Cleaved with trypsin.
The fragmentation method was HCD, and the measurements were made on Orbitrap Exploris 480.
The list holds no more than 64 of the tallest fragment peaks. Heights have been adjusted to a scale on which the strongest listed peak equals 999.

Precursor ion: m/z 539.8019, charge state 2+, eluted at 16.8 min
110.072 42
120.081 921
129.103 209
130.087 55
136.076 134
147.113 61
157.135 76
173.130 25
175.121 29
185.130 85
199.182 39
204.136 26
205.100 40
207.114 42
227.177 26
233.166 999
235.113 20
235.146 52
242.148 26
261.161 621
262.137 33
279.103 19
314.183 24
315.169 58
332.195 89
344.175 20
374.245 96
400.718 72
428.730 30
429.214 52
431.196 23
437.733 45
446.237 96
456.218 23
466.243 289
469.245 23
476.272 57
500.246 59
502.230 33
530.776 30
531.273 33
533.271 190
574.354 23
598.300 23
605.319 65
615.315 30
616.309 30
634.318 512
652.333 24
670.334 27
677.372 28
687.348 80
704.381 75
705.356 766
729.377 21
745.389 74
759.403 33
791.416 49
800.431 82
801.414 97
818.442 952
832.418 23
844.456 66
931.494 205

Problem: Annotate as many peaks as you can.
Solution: 147.113 is y(1) +K | 204.136 is y(2) +G | 332.195 is y(3) +Q | 446.237 is y(4) +N | 533.271 is y(5) +S | 634.318 is y(6) +T | 705.356 is y(7) +A | 818.442 is y(8) +L | 261.161 is b(2) +FL | 374.245 is b(3) +L | 129.103 is y(1)-18 | 130.087 is y(1)-17 | 314.183 is y(3)-18 | 315.169 is y(3)-17 | 429.214 is y(4)-17 | 616.309 is y(6)-18 | 687.348 is y(7)-18 | 344.175 is y(7)-18^2 | 800.431 is y(8)-18 | 801.414 is y(8)-17 | 400.718 is y(8)-18^2 | 233.166 is a(2) | 157.135 is int LA-28 | 185.130 is int LA | 199.182 is int LL-28 | 227.177 is int LL | 120.081 is imm(F)

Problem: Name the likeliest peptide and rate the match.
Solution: FLLATSNQGK
Probability correct: 0.99
Alternative assignments: n/a

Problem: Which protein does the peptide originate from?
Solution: dITP/XTP pyrophosphatase (DEACI_0113, A0A8S0XUJ2), residues 6 to 15.